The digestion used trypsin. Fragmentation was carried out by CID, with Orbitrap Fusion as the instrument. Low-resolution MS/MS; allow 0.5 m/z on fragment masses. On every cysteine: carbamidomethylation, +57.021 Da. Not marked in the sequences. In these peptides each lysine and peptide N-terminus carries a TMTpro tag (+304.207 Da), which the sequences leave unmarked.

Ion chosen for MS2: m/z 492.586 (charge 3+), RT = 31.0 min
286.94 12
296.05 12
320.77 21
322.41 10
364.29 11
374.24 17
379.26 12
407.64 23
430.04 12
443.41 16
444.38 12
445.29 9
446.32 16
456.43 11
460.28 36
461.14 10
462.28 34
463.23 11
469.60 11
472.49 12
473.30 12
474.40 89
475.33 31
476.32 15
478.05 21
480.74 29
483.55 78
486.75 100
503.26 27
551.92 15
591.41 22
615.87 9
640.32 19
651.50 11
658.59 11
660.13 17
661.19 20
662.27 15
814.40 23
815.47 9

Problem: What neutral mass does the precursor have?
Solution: 1474.736 Da, which is the difference m/z − 1.00728 multiplied by 3.

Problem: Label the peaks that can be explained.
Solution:
- 374.24: y3 +QAR
- 503.26: y4 +E
- 640.32: y5 +H
- 320.77: y5 2+
- 364.29: y6 2+ +S
- 814.40: y7 +S
- 407.64: y7 2+
- 443.41: y8 2+ +A
- 591.41: b3 +GQT
- 551.92: b8 2+
- 615.87: b9 2+ +Q
- 651.50: b10 2+ +A
- 473.30: b2-NH3
- 462.28: a2
- 486.75: precursor-H2O 3+
- 815.47: y7 iso1

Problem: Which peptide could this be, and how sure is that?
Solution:
- GQTASSHEQAR (98%)

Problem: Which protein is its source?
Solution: Filaggrin (FLG, P20930), residues 367 to 377.

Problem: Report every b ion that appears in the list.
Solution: b3, b8, b9 and b10.